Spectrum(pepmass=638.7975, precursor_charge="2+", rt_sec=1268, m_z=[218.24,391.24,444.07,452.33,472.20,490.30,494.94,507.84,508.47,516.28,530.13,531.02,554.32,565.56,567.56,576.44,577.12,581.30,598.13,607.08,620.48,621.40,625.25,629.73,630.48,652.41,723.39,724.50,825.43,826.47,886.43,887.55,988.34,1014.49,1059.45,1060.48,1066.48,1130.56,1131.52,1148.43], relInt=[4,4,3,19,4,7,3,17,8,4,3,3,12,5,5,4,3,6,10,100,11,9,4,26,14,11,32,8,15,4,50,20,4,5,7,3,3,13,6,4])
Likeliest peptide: M(ox)DKYAAEYAAK (confidence 99%)
Modifications: oxidation on M1; Elemental formula: C56H85N13O19S; Monoisotopic mass: 1275.5805 Da; Error: -0.1 ppm; Bond coverage: 9 of 10; Observed mass: 1275.580 Da; Residues the ladder does not order: M1-D2
Peaks accounted for:
218.24 y_2
391.24 b_3
452.33 y_4
507.84 y_9^2
554.32 b_4
581.30 y_5
607.08 b_5-H2O
625.25 b_5
629.73 parent-H2O^2
652.41 y_6
723.39 y_7
724.50 y_7 isotope
825.43 b_7
826.47 b_7 isotope
886.43 y_8
887.55 y_8 isotope
988.34 b_8
1014.49 y_9
1059.45 b_9
1060.48 b_9 isotope
1130.56 b_10
1131.52 b_10 isotope

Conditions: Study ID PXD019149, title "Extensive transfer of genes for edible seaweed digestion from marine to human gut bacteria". The sample originates from Bacteroides thetaiotaomicron. Experimental condition: strain: 3731. The protease used was trypsin. For these measurements the instrument was LTQ Orbitrap Classic and fragmentation was done by CID. MS2 resolution: low (0.5 m/z tolerance).